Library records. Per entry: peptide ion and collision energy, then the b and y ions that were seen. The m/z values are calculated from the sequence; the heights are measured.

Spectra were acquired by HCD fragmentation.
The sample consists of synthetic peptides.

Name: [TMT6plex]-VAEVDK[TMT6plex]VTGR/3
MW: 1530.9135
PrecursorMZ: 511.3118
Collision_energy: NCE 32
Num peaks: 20
175.1190 190 y(1)+
232.1404 30 y(2)+
329.2386 180 b(1)+
333.1881 70 y(3)+
395.2608 999 y(5)++
400.2757 100 b(2)+
432.2565 30 y(4)+
502.3085 350 y(7)++
529.3184 270 b(3)+
550.8394 430 b(6)++
566.8298 60 y(8)++
600.3737 390 b(7)++
602.3484 529 y(9)++
628.3867 90 b(4)+
650.8975 200 b(8)++
679.4082 500 b(9)++
743.4137 659 b(5)+
789.5144 40 y(5)+
1003.6097 40 y(7)+
1203.6895 40 y(9)+

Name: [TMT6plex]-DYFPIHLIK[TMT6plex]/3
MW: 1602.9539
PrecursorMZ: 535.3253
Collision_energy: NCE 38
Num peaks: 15
345.1971 110 b(1)+
370.2550 390 y(4)++
376.2757 579 y(1)+
475.3234 30 y(6)++
489.3598 999 y(2)+
501.7660 260 b(6)++
508.2605 330 b(2)+
558.3080 40 b(7)++
602.4438 659 y(3)+
655.3289 769 b(3)+
739.5027 190 y(4)+
752.3817 190 b(4)+
852.5869 20 y(5)+
865.4657 470 b(5)+
949.6396 10 y(6)+

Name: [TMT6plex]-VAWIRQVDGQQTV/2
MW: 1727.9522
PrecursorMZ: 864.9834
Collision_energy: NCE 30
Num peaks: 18
219.1339 82 y(2)+
329.2386 224 b(1)+
347.1925 41 y(3)+
400.2757 102 b(2)+
586.3550 82 b(3)+
599.3507 999 b(8)++
627.8615 41 b(9)++
691.8907 102 b(10)++
699.4391 82 b(4)+
755.9200 449 b(11)++
806.4438 387 b(12)++
1030.5276 61 y(9)+
1082.6672 41 b(7)+
1143.6117 61 y(10)+
1197.6942 102 b(8)+
1329.6909 82 y(11)+
1382.7742 102 b(10)+
1400.7281 143 y(12)+

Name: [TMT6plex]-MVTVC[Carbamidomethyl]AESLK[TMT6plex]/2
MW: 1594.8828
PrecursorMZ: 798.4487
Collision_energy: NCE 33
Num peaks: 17
361.2107 999 b(1)+
376.2757 779 y(1)+
460.2791 759 b(2)+
489.3598 240 y(2)+
561.3268 739 b(3)+
576.3918 609 y(3)+
660.3952 410 b(4)+
705.4344 270 y(4)+
776.4716 509 y(5)+
820.4258 310 b(5)+
891.4630 140 b(6)+
936.5022 849 y(6)+
1020.5056 440 b(7)+
1035.5706 380 y(7)+
1107.5376 340 b(8)+
1136.6183 769 y(8)+
1235.6866 500 y(9)+

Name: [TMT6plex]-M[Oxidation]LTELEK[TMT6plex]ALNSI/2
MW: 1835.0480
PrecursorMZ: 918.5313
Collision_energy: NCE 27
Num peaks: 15
377.2056 230 b(1)+
490.2897 110 b(2)+
591.3373 120 b(3)+
660.3859 270 b(7)++
695.9044 440 b(8)++
752.4465 949 b(9)++
809.4680 999 b(10)++
852.9839 779 b(11)++
874.5559 240 y(6)+
962.5066 160 b(6)+
1003.5985 100 y(7)+
1116.6826 130 y(8)+
1245.7252 100 y(9)+
1346.7728 160 y(10)+
1459.8569 130 y(11)+

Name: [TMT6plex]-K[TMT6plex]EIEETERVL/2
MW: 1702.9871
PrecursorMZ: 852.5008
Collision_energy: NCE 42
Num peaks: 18
231.1703 298 y(2)+
387.2714 999 y(3)+
516.3140 253 y(4)+
544.3236 775 b(5)++
587.4281 567 b(1)+
594.8475 522 b(6)++
617.3617 671 y(5)+
659.3688 462 b(7)++
737.4193 567 b(8)++
746.4043 969 y(6)+
829.5547 283 b(3)+
875.4469 209 y(7)+
958.5974 373 b(4)+
988.5309 418 y(8)+
1087.6399 298 b(5)+
1117.5735 283 y(9)+
1188.6876 179 b(6)+
1317.7302 224 b(7)+

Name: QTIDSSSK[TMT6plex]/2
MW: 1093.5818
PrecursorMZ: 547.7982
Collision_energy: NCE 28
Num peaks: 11
230.1135 290 b(2)+
343.1976 50 b(3)+
376.2757 290 y(1)+
458.2245 20 b(4)+
463.3078 619 y(2)+
483.7689 20 y(7)++
550.3398 679 y(3)+
637.3718 759 y(4)+
752.3987 999 y(5)+
865.4828 609 y(6)+
966.5305 80 y(7)+

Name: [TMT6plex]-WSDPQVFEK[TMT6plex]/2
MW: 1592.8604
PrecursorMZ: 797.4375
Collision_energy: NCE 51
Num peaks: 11
376.2312 30 y(4)++
376.2757 390 y(1)+
416.2495 519 b(1)+
503.2816 260 b(2)+
505.3183 160 y(2)+
618.3085 999 b(3)+
652.3867 140 y(3)+
715.3613 50 b(4)+
751.4551 40 y(4)+
843.4199 90 b(5)+
976.5665 20 y(6)+

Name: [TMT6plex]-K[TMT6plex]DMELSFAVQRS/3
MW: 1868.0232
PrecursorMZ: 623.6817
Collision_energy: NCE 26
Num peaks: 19
106.0499 10 y(1)+
262.1510 20 y(2)+
294.2177 80 b(1)++
351.7312 999 b(2)++
390.2096 40 y(3)+
417.2514 130 b(3)++
481.7727 380 b(4)++
489.2780 50 y(4)+
538.3148 230 b(5)++
560.3151 120 y(5)+
581.8307 170 b(6)++
655.3649 120 b(7)++
690.8835 320 b(8)++
707.3835 60 y(6)+
740.4177 180 b(9)++
794.4155 120 y(7)+
804.4470 50 b(10)++
1036.5422 30 y(9)+
1167.5826 150 y(10)+

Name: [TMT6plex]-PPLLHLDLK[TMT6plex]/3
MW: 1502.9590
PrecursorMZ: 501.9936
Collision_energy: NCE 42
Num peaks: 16
327.2230 100 b(1)+
376.2757 370 y(1)+
394.2550 100 b(5)++
424.2757 40 b(2)+
427.7685 80 y(5)++
450.7971 10 b(6)++
489.3598 639 y(2)+
508.3105 80 b(7)++
537.3598 859 b(3)+
604.3867 559 y(3)+
650.4438 999 b(4)+
717.4708 340 y(4)+
787.5027 40 b(5)+
854.5297 50 y(5)+
967.6138 10 y(6)+
1177.7506 10 y(8)+

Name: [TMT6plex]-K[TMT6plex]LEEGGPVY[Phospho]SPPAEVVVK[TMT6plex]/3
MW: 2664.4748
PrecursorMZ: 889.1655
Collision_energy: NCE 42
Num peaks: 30
294.2177 80 b(1)++
350.7597 50 b(2)++
376.2757 689 y(1)+
415.2810 180 b(3)++
475.3441 639 y(2)+
479.8023 170 b(4)++
485.8104 40 y(7)++
508.3130 170 b(5)++
534.3367 310 y(8)++
536.8238 999 b(6)++
574.4125 500 y(3)+
585.3502 539 b(7)++
587.4281 270 b(1)+
634.8843 529 b(8)++
673.4810 270 y(4)+
700.5121 90 b(2)+
756.3992 150 b(9)++
799.9152 50 b(10)++
802.5236 140 y(5)+
829.5547 110 b(3)+
873.5607 120 y(6)+
958.5974 110 b(4)+
970.6135 240 y(7)+
1015.6188 90 b(5)+
1067.6663 170 y(8)+
1072.6403 210 b(6)+
1154.6982 40 y(9)+
1169.6930 20 b(7)+
1268.7615 50 b(8)+
1511.7911 10 b(9)+

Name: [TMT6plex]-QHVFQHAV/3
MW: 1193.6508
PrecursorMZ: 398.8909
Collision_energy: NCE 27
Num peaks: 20
118.0863 130 y(1)+
120.0811 50 F immonium
189.1234 210 y(2)+
248.1475 460 b(2)++
297.6817 200 b(3)++
301.1583 30 y(5)++
326.1823 270 y(3)+
350.6925 40 y(6)++
358.2288 310 b(1)+
371.2159 180 b(4)++
435.2452 579 b(5)++
454.2408 60 y(4)+
495.2877 999 b(2)+
503.7747 490 b(6)++
539.2932 90 b(7)++
594.3561 160 b(3)+
601.3093 360 y(5)+
700.3777 90 y(6)+
741.4245 170 b(4)+
869.4831 350 b(5)+